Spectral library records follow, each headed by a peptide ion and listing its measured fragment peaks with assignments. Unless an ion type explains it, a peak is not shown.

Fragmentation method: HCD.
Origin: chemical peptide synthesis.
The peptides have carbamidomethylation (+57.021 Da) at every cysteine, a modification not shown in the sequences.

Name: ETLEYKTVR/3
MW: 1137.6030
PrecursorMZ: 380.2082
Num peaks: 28
136.0760 5 immonium Y
175.1192 5 y1
187.1444 4 TL-CO internal
203.1029 2 a2
213.0873 6 b2-H2O
215.1393 7 TL internal
243.1342 10 LE internal
243.6556 4 y4-NH3^2+
252.1691 7 y4^2+
274.1877 6 y2
292.1659 4 YK internal
303.5119 5 y7^3+
324.6955 5 y5-H2O^2+
326.1714 4 b3-H2O
333.7007 46 y5^2+
337.1945 3 y8^3+
357.2252 1 y3-H2O
375.2355 33 y3
389.2167 100 y6-H2O^2+
398.2220 30 y6^2+
445.7590 2 y7-H2O^2+
454.7641 46 y7^2+
455.2149 1 b4-H2O
496.2852 2 y8-H2O^2+
503.3308 11 y4
505.2884 7 y8^2+
666.3945 9 y5
795.4370 3 y6
Confidence: very strong

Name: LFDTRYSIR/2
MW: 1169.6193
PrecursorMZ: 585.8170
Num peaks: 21
120.0811 2 immonium F
175.1193 13 y1
233.1651 9 a2
261.1603 5 b2
347.7046 1 y5^2+
375.2357 1 y3
376.1879 1 b3
398.2278 100 y6^2+
455.7422 6 y7^2+
520.7625 1 y8-NH3^2+
529.2736 2 y8^2+
538.3018 3 y4
576.8185 9 precursor-H2O^2+
577.3076 20 precursor-NH3^2+
633.3317 2 b5
778.4200 1 y6-NH3
883.4318 2 b7
893.4520 6 y7-NH3
968.5215 1 a8
996.5190 7 b8
1040.5127 2 y8-NH3
Confidence: very strong

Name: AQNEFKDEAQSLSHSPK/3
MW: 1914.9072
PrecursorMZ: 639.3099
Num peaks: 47
110.0714 10 immonium H
120.0809 11 immonium F
129.1024 53 y1-H2O
147.1129 15 y1
172.1075 9 a2
183.0764 59 b2-NH3
200.1030 93 b2
216.0981 11 QS internal
225.0981 11 SH internal
226.1542 9 y2-H2O
244.0930 24 NE internal
244.1655 46 y2
276.1705 12 FK internal
312.1287 10 SHS internal
314.1456 13 b3
331.1974 35 y3
378.2069 10 y7^2+
425.2176 9 SLSH internal
433.2313 9 y8-H2O^2+
433.7232 16 y8-NH3^2+
442.2347 8 y8^2+
443.1855 11 b4
468.2578 13 y4
520.2440 8 EFKD internal
555.2915 48 y5
591.2785 9 y11-NH3^2+
599.7855 8 y11^2+
633.6380 10 precursor-NH3^3+
663.8369 24 y12^2+
668.3723 27 y6
728.3666 8 y13-H2O^2+
728.8621 11 y13-NH3^2+
737.3721 53 y13^2+
755.4046 75 y7
792.8805 13 y14-H2O^2+
801.8911 20 y14^2+
849.9091 18 y15-H2O^2+
850.4028 42 y15-NH3^2+
858.9136 100 y15^2+
866.4374 14 y8-NH3
883.4623 20 y8
914.4290 10 y16-NH3^2+
954.4999 15 y9
962.4211 15 b8
1033.4558 11 b9
1083.5349 11 y10
1198.5709 22 y11
Confidence: very strong